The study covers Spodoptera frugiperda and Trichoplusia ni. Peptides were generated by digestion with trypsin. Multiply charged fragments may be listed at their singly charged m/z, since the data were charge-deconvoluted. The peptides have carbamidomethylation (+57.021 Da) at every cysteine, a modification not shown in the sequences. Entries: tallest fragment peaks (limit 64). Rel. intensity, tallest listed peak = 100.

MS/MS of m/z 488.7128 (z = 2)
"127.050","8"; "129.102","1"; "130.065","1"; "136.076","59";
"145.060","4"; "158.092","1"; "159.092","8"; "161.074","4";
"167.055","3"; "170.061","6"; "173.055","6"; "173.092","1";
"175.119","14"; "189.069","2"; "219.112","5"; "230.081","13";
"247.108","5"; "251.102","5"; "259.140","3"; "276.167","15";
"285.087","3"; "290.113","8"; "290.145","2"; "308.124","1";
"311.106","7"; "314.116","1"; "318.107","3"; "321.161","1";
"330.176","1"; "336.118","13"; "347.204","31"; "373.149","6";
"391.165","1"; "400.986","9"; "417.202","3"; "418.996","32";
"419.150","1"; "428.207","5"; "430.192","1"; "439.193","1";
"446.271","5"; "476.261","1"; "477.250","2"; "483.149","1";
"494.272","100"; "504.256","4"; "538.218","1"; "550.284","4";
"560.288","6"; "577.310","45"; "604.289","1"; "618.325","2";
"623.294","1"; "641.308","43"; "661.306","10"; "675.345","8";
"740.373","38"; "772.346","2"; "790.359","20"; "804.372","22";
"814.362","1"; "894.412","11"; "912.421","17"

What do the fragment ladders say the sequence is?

Taking the precursor at m/z 488.7128 with its charge of 2+, we get a neutral mass of 975.411 Da.

Here is the y series, read from the C-terminus and starting from water plus a proton (19.018):
y1 175.119: +156.101 = R
y2 276.167: +101.048 = T
y3 347.204: +71.037 = A
y4 494.272: +147.068 = F
y5 641.308: +147.036 = M(+15.99)
y6 804.372: +163.064 = Y
Beyond the last y ion, up to the whole peptide (MH+): 172.05 = possibly D + G (order not shown)

From a start of one proton (1.007), the b ions read from the N-terminal end:
b2 173.055: +172.048 = possibly D + G (order not shown)
b3 336.118: +163.063 = Y
b4 483.149: +147.031 = M(+15.99)

Reading, N- to C-terminus: [172.048]YM[+15.9949]FATR (unresolved stretches are given as masses).

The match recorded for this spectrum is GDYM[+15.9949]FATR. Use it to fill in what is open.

172.048 Da is GD, whose residues add up to 172.048.
The whole peptide comes to 975.412 Da, against 975.411 measured.

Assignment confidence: secure, 99%
Annotation:
* 494.272 = y4+
* 136.076 = immonium Y
* 577.310 = y5-CH4SO+
* 641.308 = y5+
* 740.373 = y6-CH4SO+
* 347.204 = y3+
* 804.372 = y6+
* 276.167 = y2+
* 175.119 = y1+
* 336.118 = b3+
* 311.106 = internal YM[+15.9949]
* 173.055 = b2+
* 219.112 = internal FA
* 145.060 = a2+
* 259.140 = y2-NH3+
* 318.107 = b3-H2O+
* 477.250 = y4-NH3+
* 330.176 = y3-NH3+
* 321.161 = y5++
* 623.294 = y5-H2O+
* 476.261 = y4-H2O+
* 308.124 = a3+
* 483.149 = b4+
* 158.092 = y1-NH3+
* 173.092 = internal AT